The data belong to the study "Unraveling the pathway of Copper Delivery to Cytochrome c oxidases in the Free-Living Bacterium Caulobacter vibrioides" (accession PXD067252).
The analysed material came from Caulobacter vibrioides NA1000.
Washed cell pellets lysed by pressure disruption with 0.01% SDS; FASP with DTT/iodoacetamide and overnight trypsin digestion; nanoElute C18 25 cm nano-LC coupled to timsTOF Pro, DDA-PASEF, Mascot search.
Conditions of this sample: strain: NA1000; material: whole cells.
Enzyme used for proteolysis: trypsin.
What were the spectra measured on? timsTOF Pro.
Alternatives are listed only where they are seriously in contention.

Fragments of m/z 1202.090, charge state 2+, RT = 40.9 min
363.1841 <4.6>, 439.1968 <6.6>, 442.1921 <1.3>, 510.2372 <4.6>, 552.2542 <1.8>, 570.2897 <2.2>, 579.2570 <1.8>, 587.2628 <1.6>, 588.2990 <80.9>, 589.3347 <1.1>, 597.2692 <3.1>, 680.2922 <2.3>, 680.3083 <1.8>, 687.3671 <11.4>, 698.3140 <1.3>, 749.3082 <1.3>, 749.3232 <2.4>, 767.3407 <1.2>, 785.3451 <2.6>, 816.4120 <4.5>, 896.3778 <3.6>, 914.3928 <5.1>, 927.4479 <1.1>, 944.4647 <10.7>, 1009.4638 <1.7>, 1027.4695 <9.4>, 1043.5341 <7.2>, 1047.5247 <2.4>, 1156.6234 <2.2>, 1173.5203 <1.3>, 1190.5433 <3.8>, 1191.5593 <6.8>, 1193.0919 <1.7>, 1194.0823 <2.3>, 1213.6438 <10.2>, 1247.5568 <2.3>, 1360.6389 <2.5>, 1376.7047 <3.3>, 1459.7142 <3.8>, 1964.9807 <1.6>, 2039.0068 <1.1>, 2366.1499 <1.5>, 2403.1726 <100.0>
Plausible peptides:
1. FYQASTSELYGLVQEVPQSEK: 99%
Molecular formula: C108H163N25O37; Share of listed intensity explained: 92%; Measured neutral mass: 2402.165 Da; Order not shown by the fragments: F1-Q3, P17-Q18, S19-K21
Annotated peaks:
y3: 363.1841
b3: 439.1968
int(PQSE): 442.1921
b4: 510.2372
y5-H2O: 570.2897
b5-H2O: 579.2570
y5: 588.2990
b5: 597.2692
b6-H2O: 680.3083
y6: 687.3671
b6: 698.3140
b7-H2O: 767.3407
b7: 785.3451
y7: 816.4120
b8-H2O: 896.3778
b8: 914.3928
y8-NH3: 927.4479
y8: 944.4647
b9-H2O: 1009.4638
b9: 1027.4695
y9: 1043.5341
y10: 1156.6234
b10-NH3: 1173.5203
b10: 1190.5433
precursor-H2O²⁺: 1193.0919
y11: 1213.6438
b11: 1247.5568
b12: 1360.6389
y12: 1376.7047
b13: 1459.7142
y18: 1964.9807
precursor: 2403.1726